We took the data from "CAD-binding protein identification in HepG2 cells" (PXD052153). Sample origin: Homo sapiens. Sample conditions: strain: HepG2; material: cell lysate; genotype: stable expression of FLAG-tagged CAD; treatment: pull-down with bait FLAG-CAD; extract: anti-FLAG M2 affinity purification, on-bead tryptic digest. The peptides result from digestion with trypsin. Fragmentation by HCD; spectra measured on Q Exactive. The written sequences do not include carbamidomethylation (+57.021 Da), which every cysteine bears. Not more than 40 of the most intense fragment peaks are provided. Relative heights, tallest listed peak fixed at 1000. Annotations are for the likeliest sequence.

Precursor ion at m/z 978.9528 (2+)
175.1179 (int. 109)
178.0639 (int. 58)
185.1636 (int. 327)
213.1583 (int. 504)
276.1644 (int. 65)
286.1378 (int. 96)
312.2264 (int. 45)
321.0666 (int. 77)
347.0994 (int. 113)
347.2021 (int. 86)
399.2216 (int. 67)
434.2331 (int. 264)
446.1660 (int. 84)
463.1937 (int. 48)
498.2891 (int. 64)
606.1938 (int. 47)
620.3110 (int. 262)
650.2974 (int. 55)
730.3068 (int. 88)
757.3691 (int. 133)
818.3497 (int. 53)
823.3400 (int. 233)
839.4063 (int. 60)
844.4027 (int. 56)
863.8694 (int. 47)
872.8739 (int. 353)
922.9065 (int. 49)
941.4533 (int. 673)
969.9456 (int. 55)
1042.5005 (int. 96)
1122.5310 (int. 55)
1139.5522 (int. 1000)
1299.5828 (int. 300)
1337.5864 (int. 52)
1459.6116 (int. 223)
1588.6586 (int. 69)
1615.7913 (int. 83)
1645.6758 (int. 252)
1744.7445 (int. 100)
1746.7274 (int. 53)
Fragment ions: 175.1179 = y1, 276.1644 = y2, 347.2021 = y3, 434.2331 = y4, 620.3110 = y5, 757.3691 = y6, 844.4027 = y7, 941.4533 = y8, 1042.5005 = y9, 1139.5522 = y10, 1299.5828 = y11, 650.2974 = y11++, 1459.6116 = y12, 730.3068 = y12++, 1588.6586 = y13, 1645.6758 = y14, 823.3400 = y14++, 1744.7445 = y15, 872.8739 = y15++, 213.1583 = b2, 312.2264 = b3, 498.2891 = b5, 818.3497 = b7, 1337.5864 = b12, 1122.5310 = y10-NH3, 863.8694 = y15-H2O++, 185.1636 = a2, 969.9456 = prec-H2O++, 286.1378 = internal-VGE, 321.0666 = internal-CC, 347.0994 = internal-GEC, 446.1660 = internal-VGEC
Putative peptide: LVVGECCPTPSHWSATR
Est. probability: 0.99
PTMs: only the fixed ones
Chemical formula: C83H129N25O26S2
Theoretical neutral mass: 1955.8982 Da
Cleavages seen: 15 of 16
Protein: Multifunctional protein CAD (CAD, P27708)
Protein positions: 86-102
Neutral mass: 1955.891 Da